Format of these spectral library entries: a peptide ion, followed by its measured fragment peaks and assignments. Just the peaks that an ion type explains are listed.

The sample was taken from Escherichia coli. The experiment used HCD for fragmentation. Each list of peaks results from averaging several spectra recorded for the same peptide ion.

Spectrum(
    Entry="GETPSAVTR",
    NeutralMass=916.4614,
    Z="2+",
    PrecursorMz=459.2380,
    productMz=np.array([102.055, 112.087, 157.098, 158.093, 159.077, 167.082, 171.113, 173.129, 175.119, 181.097, 185.092, 187.072, 199.108, 201.124, 240.134, 256.130, 258.146, 259.141, 270.109, 276.167, 288.119, 315.682, 357.202, 366.207, 375.235, 446.272, 515.294, 533.305, 612.347, 613.333, 630.358, 731.404]),
    i=np.array([24, 5, 6, 7, 50, 5, 8, 4, 37, 6, 8, 65, 6, 6, 18, 8, 5, 8, 4, 10, 10, 64, 22, 13, 13, 23, 4, 66, 5, 5, 100, 16]),
    ion=["imm E", "imm R-NH3", "internal PS-CO", "y1-NH3", "a2", "internal PS-H2O", "internal AV", "internal VT-CO", "y1", "internal TP-H2O", "internal PS", "b2", "internal TP", "internal VT", "internal SAV-H2O", "internal PSA", "internal SAV", "y2-NH3", "b3-H2O", "y2", "b3", "y6^2+", "y7-H2O^2+", "y7^2+", "y3", "y4", "y5-H2O", "y5", "y6-H2O", "y6-NH3", "y6", "y7"]
)
Probability: 99%